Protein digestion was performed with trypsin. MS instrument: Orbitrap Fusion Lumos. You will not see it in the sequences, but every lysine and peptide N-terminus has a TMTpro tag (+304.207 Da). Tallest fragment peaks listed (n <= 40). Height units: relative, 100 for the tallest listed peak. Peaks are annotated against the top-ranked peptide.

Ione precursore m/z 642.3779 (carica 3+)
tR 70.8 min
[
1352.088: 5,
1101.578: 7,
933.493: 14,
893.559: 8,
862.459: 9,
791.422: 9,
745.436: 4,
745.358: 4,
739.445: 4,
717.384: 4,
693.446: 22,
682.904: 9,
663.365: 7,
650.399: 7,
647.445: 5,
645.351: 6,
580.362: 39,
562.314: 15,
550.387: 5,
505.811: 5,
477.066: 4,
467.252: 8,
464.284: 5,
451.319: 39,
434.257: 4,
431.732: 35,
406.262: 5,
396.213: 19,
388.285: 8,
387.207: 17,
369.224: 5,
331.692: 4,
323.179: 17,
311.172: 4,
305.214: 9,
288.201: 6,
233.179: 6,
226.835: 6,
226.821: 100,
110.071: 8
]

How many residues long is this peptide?
12 residues long.

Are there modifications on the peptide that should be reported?
No, none to report.

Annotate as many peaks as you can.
{"y1 +K": 451.319, "y2 +E": 580.362, "y3 +L": 693.446, "y5 +SL": 893.559, "b1 +E": 434.257, "b2 +Q": 562.314, "b3 +T": 663.365, "b4 +Q": 791.422, "b5 +A": 862.459, "b6 +A": 933.493, "b3-H2O": 645.351, "b8-H2O": 1101.578, "a1": 406.262, "whole tag": 305.214}

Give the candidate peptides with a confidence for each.
EQTQAAVSLLEK, probability 99%

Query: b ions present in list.
b1, b2, b3, b4, b5 and b6.